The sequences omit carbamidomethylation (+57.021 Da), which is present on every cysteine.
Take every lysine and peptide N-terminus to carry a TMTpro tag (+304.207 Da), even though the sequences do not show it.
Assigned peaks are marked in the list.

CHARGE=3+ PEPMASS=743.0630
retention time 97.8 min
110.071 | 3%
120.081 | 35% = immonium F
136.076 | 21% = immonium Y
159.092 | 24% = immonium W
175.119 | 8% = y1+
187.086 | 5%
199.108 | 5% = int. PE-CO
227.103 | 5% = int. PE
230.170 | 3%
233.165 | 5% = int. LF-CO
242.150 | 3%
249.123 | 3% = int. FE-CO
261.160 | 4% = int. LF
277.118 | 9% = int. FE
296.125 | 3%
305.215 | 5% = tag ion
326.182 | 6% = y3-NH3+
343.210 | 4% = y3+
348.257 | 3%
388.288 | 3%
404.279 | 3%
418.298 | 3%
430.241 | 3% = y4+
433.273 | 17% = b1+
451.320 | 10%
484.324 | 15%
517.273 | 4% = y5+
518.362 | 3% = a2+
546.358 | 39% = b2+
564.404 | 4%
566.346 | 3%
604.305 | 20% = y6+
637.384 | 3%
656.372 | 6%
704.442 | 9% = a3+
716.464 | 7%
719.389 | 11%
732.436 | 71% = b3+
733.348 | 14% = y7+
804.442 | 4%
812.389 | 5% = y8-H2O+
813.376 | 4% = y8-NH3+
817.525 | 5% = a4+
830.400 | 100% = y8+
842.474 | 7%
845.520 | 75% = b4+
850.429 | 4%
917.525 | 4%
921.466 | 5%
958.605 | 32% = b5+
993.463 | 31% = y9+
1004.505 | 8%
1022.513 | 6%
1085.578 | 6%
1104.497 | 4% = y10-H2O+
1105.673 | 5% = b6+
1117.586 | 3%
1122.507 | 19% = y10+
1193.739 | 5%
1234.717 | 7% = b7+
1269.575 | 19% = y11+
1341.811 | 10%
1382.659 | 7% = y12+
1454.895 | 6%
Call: QIWLLFEYPESSSPAR
Assignment confidence: very strong
PTMs: only the fixed ones
Formula: C98[13C]7H156N22[15N]2O29
Error: +1.2 ppm
Matched intensity: 80%
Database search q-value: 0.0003
Source protein: Potassium voltage-gated channel subfamily A member 4 (Kcna4, P15385)
Protein positions: 294-309
Protein's organism: Rattus norvegicus
Observed mass: 2226.167 Da

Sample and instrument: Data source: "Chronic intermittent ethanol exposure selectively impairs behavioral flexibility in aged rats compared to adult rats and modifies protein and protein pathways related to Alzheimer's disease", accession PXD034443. Material from Rattus norvegicus was analysed. Experimental condition: material: hippocampus; time: young adult (8 weeks old at start); tmt mix: ethanol gavage and water gavage rats; fraction: 15. Protein cleavage by trypsin. The instrument in this experiment was Q Exactive HF.